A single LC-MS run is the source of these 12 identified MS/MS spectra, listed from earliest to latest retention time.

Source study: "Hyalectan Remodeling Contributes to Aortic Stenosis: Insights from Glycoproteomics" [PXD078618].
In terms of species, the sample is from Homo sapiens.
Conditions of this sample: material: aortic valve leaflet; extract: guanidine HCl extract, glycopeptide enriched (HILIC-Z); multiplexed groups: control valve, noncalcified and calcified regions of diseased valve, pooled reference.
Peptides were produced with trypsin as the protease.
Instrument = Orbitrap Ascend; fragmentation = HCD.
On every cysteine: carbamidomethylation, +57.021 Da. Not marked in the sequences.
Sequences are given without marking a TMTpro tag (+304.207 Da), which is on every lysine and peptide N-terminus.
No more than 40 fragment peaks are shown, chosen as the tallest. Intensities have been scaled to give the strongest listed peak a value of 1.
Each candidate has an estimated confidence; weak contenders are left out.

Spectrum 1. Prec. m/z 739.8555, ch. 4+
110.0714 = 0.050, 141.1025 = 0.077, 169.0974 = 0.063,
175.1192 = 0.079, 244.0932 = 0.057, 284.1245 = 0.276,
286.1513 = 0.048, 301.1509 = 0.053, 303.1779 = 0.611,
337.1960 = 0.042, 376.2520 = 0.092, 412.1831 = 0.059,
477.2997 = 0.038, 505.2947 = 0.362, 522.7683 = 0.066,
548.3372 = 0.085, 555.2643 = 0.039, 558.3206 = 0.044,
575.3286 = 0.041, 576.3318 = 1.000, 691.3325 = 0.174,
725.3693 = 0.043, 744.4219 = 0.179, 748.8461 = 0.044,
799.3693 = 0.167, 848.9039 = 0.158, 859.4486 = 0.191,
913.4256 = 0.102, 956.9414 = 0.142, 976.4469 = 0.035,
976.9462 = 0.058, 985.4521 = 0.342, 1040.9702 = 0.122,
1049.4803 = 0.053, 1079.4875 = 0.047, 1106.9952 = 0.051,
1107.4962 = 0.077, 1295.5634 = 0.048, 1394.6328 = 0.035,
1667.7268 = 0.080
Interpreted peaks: 175.1192 (y1) | 303.1779 (y2) | 555.2643 (y4) | 725.3693 (y6) | 691.3325 (y11++) | 748.8461 (y12++) | 799.3693 (y13++) | 848.9039 (y14++) | 913.4256 (y15++) | 956.9414 (y16++) | 985.4521 (y17++) | 1049.4803 (y18++) | 1106.9952 (y19++) | 376.2520 (b1) | 505.2947 (b2) | 576.3318 (b3) | 744.4219 (b5) | 859.4486 (b6) | 286.1513 (y2-NH3) | 976.4469 (y17-H2O++) | 976.9462 (y17-NH3++) | 1040.9702 (y18-NH3++) | 558.3206 (b3-H2O) | 477.2997 (a2) | 548.3372 (a3) | 141.1025 (internal AP-CO) | 169.0974 (internal AP) | 244.0932 (internal DQ) | 284.1245 (internal PAD) | 412.1831 (internal PADQ) | 110.0714 (immonium H) | 1107.4962 (y19++ isotope)
ID: AEAPADQGSEVTDNQREEAVHDQR (very high)
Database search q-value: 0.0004; Species: Homo sapiens; Observed mass: 2955.393 Da

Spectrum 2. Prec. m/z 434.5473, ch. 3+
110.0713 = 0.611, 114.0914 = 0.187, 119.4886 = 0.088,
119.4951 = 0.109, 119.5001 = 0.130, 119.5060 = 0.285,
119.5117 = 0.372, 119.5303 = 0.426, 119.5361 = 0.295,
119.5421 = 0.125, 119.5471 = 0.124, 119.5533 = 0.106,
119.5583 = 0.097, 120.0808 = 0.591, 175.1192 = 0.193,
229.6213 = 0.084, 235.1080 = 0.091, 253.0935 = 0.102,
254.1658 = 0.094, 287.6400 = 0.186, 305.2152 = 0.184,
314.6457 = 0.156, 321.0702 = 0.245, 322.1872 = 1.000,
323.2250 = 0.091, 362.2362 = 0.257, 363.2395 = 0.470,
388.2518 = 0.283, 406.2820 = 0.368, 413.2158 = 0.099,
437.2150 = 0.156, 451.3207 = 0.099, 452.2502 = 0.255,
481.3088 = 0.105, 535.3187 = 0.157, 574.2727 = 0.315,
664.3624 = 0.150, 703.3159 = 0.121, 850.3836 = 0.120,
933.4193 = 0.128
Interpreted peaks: 175.1192 (y1) | 322.1872 (y2) | 437.2150 (y3) | 574.2727 (y4) | 287.6400 (y4++) | 703.3159 (y5) | 235.1080 (y5+++) | 850.3836 (y6) | 452.2502 (b1) | 535.3187 (b2-CH4SO) | 664.3624 (b3-CH4SO) | 413.2158 (p-CH4SO+++) | 110.0713 (immonium H) | 120.0808 (immonium F) | 305.2152 (tag ion)
ID: M[Oxidation]FEHDFR (very high)
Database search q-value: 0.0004; Species: Homo sapiens; Observed mass: 1300.620 Da

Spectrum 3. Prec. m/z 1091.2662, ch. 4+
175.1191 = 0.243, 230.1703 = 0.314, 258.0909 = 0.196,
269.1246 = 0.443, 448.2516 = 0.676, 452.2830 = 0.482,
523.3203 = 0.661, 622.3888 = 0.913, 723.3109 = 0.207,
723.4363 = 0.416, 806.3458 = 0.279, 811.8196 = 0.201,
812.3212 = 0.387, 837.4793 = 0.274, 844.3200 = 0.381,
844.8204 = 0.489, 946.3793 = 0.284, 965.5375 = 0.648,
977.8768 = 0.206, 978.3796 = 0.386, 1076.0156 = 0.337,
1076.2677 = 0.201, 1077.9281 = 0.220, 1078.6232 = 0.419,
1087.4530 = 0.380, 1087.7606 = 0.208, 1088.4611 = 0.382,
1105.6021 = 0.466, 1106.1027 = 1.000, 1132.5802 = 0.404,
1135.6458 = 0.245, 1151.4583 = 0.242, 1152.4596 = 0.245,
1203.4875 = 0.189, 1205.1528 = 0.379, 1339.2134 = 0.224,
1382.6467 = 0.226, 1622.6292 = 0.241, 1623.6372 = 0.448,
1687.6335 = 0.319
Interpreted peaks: 175.1191 (y1) | 448.2516 (y4) | 723.3109 (y6) | 1151.4583 (y10) | 977.8768 (y17++) | 452.2830 (b1) | 523.3203 (b2) | 622.3888 (b3) | 723.4363 (b4) | 837.4793 (b5) | 965.5375 (b6) | 1078.6232 (b7) | 1135.6458 (b8) | 1105.6021 (b15++) | 806.3458 (y7-CH4SO) | 1087.4530 (y10-CH4SO) | 1622.6292 (y14-CH4SO) | 258.0909 (internal PC) | 269.1246 (internal PGN) | 978.3796 (y17++ isotope) | 1088.4611 (y10-CH4SO isotope) | 1106.1027 (b15++ isotope) | 1152.4596 (y10 isotope) | 1623.6372 (y14-CH4SO isotope)
ID: FAVTNQIGPVKEDSDPTPGNPCYDGSHM[Oxidation]CDTTAR (high)
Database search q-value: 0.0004; Species: Homo sapiens; Observed mass: 4361.036 Da

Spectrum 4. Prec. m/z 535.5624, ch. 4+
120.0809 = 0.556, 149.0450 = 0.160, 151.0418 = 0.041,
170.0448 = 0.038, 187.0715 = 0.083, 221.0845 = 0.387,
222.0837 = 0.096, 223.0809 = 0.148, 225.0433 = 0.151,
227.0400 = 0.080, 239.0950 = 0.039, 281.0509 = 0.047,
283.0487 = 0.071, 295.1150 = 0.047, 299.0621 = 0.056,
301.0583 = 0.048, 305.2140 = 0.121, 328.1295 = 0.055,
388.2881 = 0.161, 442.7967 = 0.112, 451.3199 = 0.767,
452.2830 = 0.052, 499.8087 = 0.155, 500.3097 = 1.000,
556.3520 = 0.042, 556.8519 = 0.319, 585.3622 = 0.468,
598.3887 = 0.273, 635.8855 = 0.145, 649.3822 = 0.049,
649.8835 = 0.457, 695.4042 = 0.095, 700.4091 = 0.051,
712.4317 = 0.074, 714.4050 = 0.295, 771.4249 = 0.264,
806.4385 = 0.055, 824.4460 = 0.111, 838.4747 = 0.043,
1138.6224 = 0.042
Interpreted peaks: 451.3199 (y1) | 598.3887 (y2) | 712.4317 (y3) | 452.2830 (b1) | 442.7967 (b2++) | 500.3097 (b3++) | 556.8519 (b4++) | 585.3622 (b5++) | 649.8835 (b6++) | 714.4050 (b7++) | 771.4249 (b8++) | 695.4042 (y3-NH3) | 824.4460 (y4-NH3) | 187.0715 (internal GE) | 120.0809 (immonium F) | 305.2140 (tag ion)
ID: FKDLGEENFK (very high)
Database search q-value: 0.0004; Species: Homo sapiens; Observed mass: 2138.220 Da

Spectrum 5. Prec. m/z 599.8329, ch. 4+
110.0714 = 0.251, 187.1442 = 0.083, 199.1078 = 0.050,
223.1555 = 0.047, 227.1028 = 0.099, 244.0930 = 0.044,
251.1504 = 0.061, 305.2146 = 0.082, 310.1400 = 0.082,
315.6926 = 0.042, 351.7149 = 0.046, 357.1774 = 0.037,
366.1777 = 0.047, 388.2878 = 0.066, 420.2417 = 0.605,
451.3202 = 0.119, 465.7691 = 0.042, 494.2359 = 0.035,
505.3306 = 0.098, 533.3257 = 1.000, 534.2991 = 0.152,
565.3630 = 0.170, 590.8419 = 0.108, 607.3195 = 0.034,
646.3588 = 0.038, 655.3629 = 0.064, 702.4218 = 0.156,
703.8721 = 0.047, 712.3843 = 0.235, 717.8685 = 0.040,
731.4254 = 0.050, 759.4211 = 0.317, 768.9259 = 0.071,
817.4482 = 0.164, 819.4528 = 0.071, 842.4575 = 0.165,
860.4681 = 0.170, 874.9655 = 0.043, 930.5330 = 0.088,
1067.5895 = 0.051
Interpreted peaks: 451.3202 (y1) | 565.3630 (y2) | 702.4218 (y3) | 351.7149 (y3++) | 817.4482 (y4) | 930.5330 (y5) | 465.7691 (y5++) | 1067.5895 (y6) | 534.2991 (y6++) | 590.8419 (y7++) | 655.3629 (y8++) | 712.3843 (y9++) | 768.9259 (y10++) | 819.4528 (y11++) | 420.2417 (b1) | 533.3257 (b2) | 759.4211 (b4) | 860.4681 (b5) | 646.3588 (y8-H2O++) | 703.8721 (y9-NH3++) | 874.9655 (y12-H2O++) | 842.4575 (b5-H2O) | 505.3306 (a2) | 731.4254 (a4) | 199.1078 (internal PE-CO) | 223.1555 (internal LH-CO) | 227.1028 (internal PE) | 244.0930 (internal NE) | 251.1504 (internal LH) | 357.1774 (internal LNE) | 366.1777 (internal HLD) | 494.2359 (internal NELH) | 110.0714 (immonium H) | 305.2146 (tag ion)
ID: DLPETLNELHLDHNK (very high)
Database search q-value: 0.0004; Species: Homo sapiens; Observed mass: 2395.302 Da

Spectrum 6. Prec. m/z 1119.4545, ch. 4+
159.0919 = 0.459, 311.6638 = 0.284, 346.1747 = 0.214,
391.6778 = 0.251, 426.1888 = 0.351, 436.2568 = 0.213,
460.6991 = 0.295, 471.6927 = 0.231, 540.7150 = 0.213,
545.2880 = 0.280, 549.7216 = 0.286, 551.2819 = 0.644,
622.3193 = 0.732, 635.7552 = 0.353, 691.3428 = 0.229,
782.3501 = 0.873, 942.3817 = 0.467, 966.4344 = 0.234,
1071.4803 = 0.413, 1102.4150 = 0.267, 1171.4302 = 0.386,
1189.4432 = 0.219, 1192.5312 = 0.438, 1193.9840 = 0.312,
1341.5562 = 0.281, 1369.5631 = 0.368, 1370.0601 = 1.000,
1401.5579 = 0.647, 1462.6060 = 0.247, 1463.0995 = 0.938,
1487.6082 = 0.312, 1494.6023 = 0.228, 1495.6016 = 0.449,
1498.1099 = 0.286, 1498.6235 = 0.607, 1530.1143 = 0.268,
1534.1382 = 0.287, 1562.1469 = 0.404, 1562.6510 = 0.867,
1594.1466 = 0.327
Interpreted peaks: 545.2880 (y4) | 966.4344 (y7) | 1192.5312 (y9) | 1401.5579 (y22++) | 1494.6023 (y23++) | 1530.1143 (y24++) | 1594.1466 (y26++) | 436.2568 (b1) | 551.2819 (b2) | 622.3193 (b3) | 782.3501 (b4) | 942.3817 (b5) | 1102.4150 (b6) | 1189.4432 (b7) | 1487.6082 (b11) | 1369.5631 (y22-CH4SO++) | 1462.6060 (y23-CH4SO++) | 1498.1099 (y24-CH4SO++) | 1562.1469 (y26-CH4SO++) | 1171.4302 (b7-H2O) | 159.0919 (immonium W) | 1370.0601 (y22-CH4SO++ isotope) | 1498.6235 (y24-CH4SO++ isotope) | 1562.6510 (y26-CH4SO++ isotope)
ID: MDACCCSVGAAWGTEECEECPM[Oxidation]RNTPEYEELCPR (high)
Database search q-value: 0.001; Species: Homo sapiens; Observed mass: 4473.789 Da

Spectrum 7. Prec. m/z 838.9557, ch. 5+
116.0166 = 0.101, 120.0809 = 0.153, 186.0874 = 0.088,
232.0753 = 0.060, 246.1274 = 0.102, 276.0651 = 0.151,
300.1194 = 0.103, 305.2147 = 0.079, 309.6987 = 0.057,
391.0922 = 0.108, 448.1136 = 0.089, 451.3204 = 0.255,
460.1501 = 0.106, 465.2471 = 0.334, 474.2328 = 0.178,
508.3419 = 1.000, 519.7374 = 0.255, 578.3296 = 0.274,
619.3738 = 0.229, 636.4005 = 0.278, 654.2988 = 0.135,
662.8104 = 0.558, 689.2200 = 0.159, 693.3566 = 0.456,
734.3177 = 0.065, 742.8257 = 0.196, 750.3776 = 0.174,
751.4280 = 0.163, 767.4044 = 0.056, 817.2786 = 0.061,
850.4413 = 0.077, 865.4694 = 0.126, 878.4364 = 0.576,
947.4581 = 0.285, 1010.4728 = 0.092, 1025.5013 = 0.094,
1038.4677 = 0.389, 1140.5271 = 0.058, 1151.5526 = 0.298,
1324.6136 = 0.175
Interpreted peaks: 451.3204 (y1) | 508.3419 (y2) | 636.4005 (y3) | 751.4280 (y4) | 865.4694 (y5) | 1025.5013 (y6) | 1140.5271 (y7) | 1324.6136 (y9) | 662.8104 (y9++) | 742.8257 (y10++) | 465.2471 (b1) | 578.3296 (b2) | 693.3566 (b3) | 750.3776 (b4) | 878.4364 (b5) | 1038.4677 (b6) | 1151.5526 (b7) | 619.3738 (y3-NH3) | 654.2988 (y9-NH3++) | 734.3177 (y10-NH3++) | 850.4413 (a5) | 1010.4728 (a6) | 186.0874 (internal GQ) | 232.0753 (internal AC) | 276.0651 (internal CD) | 300.1194 (internal PSD) | 391.0922 (internal CDD) | 448.1136 (internal CDDG) | 460.1501 (internal CPSD) | 689.2200 (internal PSDCND) | 120.0809 (immonium F) | 305.2147 (tag ion)
ID: CIDGQCICDDGFTGEDCSQLACPSDCNDQGK (very high)
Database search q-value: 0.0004; Species: Homo sapiens; Observed mass: 4189.742 Da

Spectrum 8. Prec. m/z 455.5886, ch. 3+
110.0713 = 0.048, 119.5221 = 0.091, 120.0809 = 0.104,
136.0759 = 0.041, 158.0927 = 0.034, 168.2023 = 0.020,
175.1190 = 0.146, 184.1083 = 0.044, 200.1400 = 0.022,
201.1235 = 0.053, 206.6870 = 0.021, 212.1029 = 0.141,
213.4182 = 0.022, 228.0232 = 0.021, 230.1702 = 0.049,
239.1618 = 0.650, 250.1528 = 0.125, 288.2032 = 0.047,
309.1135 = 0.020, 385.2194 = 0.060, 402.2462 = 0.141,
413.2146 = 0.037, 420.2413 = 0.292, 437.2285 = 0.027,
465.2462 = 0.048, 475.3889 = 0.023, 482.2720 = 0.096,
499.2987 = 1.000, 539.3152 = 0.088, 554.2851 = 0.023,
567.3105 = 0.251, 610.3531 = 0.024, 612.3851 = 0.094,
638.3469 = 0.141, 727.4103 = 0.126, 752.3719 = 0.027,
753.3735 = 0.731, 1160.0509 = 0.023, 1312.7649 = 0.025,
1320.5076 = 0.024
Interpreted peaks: 175.1190 (y1) | 288.2032 (y2) | 402.2462 (y3) | 499.2987 (y4) | 250.1528 (y4++) | 612.3851 (y5) | 727.4103 (y6) | 420.2413 (b1) | 567.3105 (b2) | 638.3469 (b3) | 753.3735 (b4) | 158.0927 (y1-NH3) | 385.2194 (y3-NH3) | 482.2720 (y4-NH3) | 539.3152 (a2) | 610.3531 (a3) | 184.1083 (internal PN-CO) | 212.1029 (internal PN) | 120.0809 (immonium F)
ID: DFADIPNLR (very high)
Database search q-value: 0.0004; Species: Homo sapiens; Observed mass: 1363.744 Da

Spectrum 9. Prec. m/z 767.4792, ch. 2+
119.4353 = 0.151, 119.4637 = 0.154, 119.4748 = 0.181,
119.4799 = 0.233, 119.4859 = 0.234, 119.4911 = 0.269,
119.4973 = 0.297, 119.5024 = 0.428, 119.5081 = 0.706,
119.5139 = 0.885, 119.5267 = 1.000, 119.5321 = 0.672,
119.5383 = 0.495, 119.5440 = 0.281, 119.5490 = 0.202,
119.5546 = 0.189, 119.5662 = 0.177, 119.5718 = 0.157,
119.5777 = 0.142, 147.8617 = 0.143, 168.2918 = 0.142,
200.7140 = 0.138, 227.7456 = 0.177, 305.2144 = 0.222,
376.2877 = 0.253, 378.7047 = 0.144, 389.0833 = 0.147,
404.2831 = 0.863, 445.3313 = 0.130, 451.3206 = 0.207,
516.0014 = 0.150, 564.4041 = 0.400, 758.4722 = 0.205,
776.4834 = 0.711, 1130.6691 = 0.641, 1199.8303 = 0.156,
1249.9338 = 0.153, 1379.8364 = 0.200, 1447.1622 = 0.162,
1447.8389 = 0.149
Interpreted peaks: 451.3206 (y1) | 564.4041 (y2) | 776.4834 (y4) | 1130.6691 (y8) | 404.2831 (b1) | 758.4722 (b5) | 376.2877 (a1) | 305.2144 (tag ion)
ID: VPSGLPDLK (very high)
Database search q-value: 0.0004; Species: Homo sapiens; Observed mass: 1532.944 Da

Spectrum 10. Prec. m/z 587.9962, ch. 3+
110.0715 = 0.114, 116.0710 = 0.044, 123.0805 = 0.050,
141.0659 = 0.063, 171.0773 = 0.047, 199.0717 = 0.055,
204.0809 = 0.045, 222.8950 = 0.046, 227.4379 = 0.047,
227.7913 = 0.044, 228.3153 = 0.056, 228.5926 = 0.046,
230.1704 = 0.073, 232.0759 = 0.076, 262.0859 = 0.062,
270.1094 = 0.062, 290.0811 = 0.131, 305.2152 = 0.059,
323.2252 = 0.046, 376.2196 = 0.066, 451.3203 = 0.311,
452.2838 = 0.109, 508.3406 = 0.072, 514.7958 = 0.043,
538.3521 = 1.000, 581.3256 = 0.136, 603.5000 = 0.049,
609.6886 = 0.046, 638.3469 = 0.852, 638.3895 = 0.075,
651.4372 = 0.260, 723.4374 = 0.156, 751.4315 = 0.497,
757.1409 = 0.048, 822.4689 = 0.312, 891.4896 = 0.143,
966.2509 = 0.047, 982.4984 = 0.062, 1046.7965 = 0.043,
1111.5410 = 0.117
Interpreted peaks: 451.3203 (y1) | 538.3521 (y2) | 651.4372 (y3) | 452.2838 (b1) | 581.3256 (b2) | 638.3469 (b3) | 751.4315 (b4) | 822.4689 (b5) | 982.4984 (b6) | 1111.5410 (b7) | 723.4374 (a4) | 204.0809 (internal AC-CO) | 232.0759 (internal AC) | 262.0859 (internal CE-CO) | 290.0811 (internal CE) | 305.2152 (tag ion)
ID: FEGIACEISK (very high)
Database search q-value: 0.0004; Species: Homo sapiens; Observed mass: 1760.967 Da

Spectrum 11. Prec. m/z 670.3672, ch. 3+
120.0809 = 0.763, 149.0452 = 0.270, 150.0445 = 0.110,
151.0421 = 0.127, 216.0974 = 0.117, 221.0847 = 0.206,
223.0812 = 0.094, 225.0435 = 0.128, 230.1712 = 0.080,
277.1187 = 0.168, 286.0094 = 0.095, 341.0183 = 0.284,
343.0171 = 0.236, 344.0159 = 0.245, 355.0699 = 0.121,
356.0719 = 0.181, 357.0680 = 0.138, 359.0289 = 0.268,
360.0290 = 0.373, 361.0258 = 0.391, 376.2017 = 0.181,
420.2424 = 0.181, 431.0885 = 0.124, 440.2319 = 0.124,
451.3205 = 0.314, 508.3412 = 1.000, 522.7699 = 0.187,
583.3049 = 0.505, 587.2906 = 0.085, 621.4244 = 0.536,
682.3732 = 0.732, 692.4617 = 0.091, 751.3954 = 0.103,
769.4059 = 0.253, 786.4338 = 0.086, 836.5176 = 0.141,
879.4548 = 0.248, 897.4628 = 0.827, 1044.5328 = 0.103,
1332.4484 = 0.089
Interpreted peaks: 451.3205 (y1) | 508.3412 (y2) | 621.4244 (y3) | 692.4617 (y4) | 836.5176 (y6) | 420.2424 (b1) | 583.3049 (b2) | 682.3732 (b3) | 769.4059 (b4) | 897.4628 (b5) | 1044.5328 (b6) | 751.3954 (b4-H2O) | 879.4548 (b5-H2O) | 216.0974 (internal SQ) | 277.1187 (internal FE) | 120.0809 (immonium F)
ID: DYVSQFEGSALGK (very high)
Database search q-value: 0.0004; Species: Homo sapiens; Observed mass: 2008.080 Da

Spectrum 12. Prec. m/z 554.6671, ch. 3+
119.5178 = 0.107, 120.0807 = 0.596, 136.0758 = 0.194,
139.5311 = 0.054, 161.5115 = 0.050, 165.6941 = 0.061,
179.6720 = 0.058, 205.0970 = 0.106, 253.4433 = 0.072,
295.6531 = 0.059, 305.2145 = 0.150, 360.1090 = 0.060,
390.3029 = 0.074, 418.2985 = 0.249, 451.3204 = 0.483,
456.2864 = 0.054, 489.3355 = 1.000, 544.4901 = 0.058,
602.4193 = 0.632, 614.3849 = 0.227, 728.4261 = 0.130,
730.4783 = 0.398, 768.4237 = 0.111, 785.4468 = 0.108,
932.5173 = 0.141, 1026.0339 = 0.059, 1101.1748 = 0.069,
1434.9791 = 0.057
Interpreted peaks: 451.3204 (y1) | 614.3849 (y2) | 728.4261 (y3) | 785.4468 (y4) | 932.5173 (y5) | 418.2985 (b1) | 489.3355 (b2) | 602.4193 (b3) | 730.4783 (b4) | 768.4237 (y4-NH3) | 390.3029 (a1) | 205.0970 (internal FG) | 120.0807 (immonium F) | 136.0758 (immonium Y) | 305.2145 (tag ion)
ID: LAIQFGNYK (very high)
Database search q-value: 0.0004; Species: Homo sapiens; Observed mass: 1660.979 Da